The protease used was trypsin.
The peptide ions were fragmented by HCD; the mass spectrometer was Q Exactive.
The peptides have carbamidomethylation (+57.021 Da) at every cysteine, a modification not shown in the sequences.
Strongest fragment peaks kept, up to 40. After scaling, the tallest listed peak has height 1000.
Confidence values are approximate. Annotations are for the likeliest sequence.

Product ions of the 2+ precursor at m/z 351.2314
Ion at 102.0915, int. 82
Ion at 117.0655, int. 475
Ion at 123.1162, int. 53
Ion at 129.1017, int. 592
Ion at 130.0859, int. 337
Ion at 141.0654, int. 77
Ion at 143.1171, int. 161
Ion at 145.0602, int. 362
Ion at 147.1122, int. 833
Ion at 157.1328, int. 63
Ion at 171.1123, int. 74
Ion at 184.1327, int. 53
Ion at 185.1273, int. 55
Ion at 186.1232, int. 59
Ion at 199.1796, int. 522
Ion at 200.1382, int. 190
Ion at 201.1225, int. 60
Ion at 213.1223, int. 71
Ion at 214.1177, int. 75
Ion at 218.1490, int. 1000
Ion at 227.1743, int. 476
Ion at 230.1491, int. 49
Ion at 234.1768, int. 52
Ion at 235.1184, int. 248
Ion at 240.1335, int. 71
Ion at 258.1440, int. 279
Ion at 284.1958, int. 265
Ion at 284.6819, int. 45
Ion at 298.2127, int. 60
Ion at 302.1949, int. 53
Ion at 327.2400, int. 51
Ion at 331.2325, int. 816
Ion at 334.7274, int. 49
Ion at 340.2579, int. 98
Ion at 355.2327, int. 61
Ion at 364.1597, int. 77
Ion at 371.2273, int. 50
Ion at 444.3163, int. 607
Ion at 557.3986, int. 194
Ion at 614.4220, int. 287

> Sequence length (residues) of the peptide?
The peptide is 7 residues long.

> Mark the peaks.
y1 +K at 147.1122, y2 +A at 218.1490, y3 +L at 331.2325, y4 +I at 444.3163, y5 +L at 557.3986, y6 +G at 614.4220, b2 +SG at 145.0602, b3 +L at 258.1440, b4 +I at 371.2273, y1-H2O at 129.1017, y1-NH3 at 130.0859, y2-H2O at 200.1382, y2-NH3 at 201.1225, b3-H2O at 240.1335, a2 at 117.0655, a3 at 230.1491, int GL-CO at 143.1171, int LA-CO at 157.1328, int GL at 171.1123, int LA at 185.1273, int LI-CO at 199.1796, int LI at 227.1743, int GLI at 284.1958, int ILA at 298.2127, int LIL at 340.2579

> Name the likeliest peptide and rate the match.
SGLILAK
Confidence: 99%
Could also be: none found

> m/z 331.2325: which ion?
What appears at m/z 331.2325 is y3, namely the last 3 residues (LAK), charge 1+.

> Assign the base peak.
The signal at m/z 218.1490 is annotated y2: the last 2 residues (AK), charge 1+.

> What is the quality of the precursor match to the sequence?
From the calculated m/z, 351.2314, an error of -0.1 ppm follows.

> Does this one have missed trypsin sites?
Missed sites: 0.